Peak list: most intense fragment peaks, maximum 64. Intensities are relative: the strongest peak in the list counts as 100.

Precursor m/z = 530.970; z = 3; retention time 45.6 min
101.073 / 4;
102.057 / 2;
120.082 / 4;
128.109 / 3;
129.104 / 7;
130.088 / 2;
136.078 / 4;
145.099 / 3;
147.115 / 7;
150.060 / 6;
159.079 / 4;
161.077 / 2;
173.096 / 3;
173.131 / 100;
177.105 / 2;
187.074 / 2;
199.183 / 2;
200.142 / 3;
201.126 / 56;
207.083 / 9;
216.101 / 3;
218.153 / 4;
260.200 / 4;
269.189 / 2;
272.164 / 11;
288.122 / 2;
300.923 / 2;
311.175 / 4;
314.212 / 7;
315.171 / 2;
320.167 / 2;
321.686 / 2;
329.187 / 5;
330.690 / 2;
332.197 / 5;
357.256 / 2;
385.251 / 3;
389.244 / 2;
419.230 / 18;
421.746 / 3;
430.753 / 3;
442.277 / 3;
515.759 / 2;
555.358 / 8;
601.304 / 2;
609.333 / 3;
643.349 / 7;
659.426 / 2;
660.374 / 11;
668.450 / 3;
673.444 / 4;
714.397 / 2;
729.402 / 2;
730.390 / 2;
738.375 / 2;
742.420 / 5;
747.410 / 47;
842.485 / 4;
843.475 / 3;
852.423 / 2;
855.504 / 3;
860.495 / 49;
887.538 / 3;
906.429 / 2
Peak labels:
* 147.115 = y1 +K
* 389.244 = y3 +LE
* 609.333 = y5 +GY
* 738.375 = y6 +E
* 852.423 = y7 +N
* 200.142 = b2 +KA
* 442.277 = b4 +IE
* 555.358 = b5 +I
* 668.450 = b6 +L
* 129.104 = y1-H2O
* 130.088 = y1-NH3
* 906.429 = y8-NH3
* 102.057 = imm(E)
* 136.078 = imm(Y)
Candidates, best first:
1) KAIEILANEGYLEK	0.85
2) none of these	0.15
Mods: none; Molecular formula: C72H119N17O23; Calculated monoisotopic mass: 1589.8665 Da; Bonds covered: 9 of 13; Species: Carnobacterium maltaromaticum; Measured neutral mass: 1589.888 Da
Probable co-eluting peptide: SILSQISNAK, 2+, precursor 530.81. Ions: b2 201.126, y2 218.153, b3 314.212, y3 332.197, y4 419.230, y6 660.374, y7 747.410, b8 843.475, y8 860.495

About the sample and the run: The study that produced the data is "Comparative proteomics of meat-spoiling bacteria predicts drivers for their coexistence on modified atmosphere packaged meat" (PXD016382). The sample: material: bacterial cells; medium: meat simulation medium; time: exponential growth phase. Digestion enzyme: trypsin. Mass spectrometer: Q Exactive HF-X. Fragmentation method: HCD.